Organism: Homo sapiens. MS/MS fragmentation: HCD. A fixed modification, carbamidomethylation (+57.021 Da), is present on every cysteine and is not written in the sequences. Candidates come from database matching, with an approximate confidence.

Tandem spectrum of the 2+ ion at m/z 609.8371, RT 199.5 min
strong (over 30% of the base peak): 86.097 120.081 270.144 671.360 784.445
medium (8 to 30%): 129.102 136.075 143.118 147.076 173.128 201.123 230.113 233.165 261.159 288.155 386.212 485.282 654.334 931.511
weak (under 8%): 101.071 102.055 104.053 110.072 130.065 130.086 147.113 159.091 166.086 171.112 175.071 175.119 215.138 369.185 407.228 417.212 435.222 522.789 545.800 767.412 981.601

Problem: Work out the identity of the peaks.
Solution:
86.10: imm. L/I
120.08: imm. F
147.08: a2
159.09: imm. W
173.13: int SL-CO
175.07: b2
201.12: int SL
230.11: y2
233.17: int LF-CO
261.16: int LF
270.14: b3-H2O
288.16: b3
369.19: y3-NH3
386.21: y3
407.23: a4
417.21: b4-H2O
435.22: b4
485.28: y4
654.33: y5-NH3
671.36: y5
767.41: y6-NH3
784.45: y6
931.51: y7

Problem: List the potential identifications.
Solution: SSLFLWVRPN (0.99)

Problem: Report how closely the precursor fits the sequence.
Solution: That is an error of +3.2 ppm, since the calculated m/z is 609.8351.

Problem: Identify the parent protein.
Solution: Platelet glycoprotein Ib alpha chain (GP1BA, P07359), residues 607 to 616.